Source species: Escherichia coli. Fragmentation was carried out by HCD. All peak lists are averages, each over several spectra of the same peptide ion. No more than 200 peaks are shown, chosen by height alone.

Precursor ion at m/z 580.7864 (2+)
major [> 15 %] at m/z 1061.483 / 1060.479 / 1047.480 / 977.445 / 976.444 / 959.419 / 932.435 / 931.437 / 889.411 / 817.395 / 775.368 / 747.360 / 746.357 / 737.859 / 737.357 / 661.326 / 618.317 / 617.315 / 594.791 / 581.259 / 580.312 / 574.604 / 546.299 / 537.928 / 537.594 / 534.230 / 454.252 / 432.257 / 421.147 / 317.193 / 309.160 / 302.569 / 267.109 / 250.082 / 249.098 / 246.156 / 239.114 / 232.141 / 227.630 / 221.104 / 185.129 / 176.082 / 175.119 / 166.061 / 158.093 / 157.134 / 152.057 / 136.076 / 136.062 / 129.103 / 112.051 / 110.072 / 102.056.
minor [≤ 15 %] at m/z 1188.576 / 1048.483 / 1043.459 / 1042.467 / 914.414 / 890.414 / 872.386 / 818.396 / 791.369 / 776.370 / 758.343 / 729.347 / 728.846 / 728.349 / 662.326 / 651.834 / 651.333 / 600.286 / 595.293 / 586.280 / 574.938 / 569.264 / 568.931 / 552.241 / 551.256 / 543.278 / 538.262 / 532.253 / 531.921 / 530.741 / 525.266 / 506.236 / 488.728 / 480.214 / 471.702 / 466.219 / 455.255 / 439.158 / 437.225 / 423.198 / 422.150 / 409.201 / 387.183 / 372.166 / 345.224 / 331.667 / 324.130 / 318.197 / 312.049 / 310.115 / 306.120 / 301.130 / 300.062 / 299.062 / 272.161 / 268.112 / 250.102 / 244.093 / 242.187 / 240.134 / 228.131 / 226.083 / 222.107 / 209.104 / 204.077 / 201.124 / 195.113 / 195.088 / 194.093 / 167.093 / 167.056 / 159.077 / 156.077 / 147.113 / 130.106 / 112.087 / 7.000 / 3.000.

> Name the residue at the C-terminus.
That is arginine (R).

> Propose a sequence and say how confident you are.
LASNNDNSLGR
Confidence in the match: secure
Next best: none found

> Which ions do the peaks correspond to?
| m/z | ion |
|---|---|
| 976.444 | y9 |
| 175.119 | y1 |
| 157.134 | a2 |
| 185.129 | b2 |
| 775.368 | y7 |
| 232.141 | y2 |
| 546.299 | y5 |
| 977.445 | y9 13C |
| 661.326 | y6 |
| 1047.480 | y10 |
| 889.411 | y8 |
| 432.257 | y4 |
| 959.419 | y9-NH3 |
| 158.093 | y1-NH3 |
| 345.224 | y3 |
| 662.326 | y6 13C |
| 1048.483 | y10 13C |
| 776.370 | y7 13C |
| 890.414 | y8 13C |
| 872.386 | y8-NH3 |
| 758.343 | y7-NH3 |
| 488.728 | y9^2 |
| 480.214 | y9-NH3^2 |
| 272.161 | b3 |
| 112.087 | Imm-R-NH3 |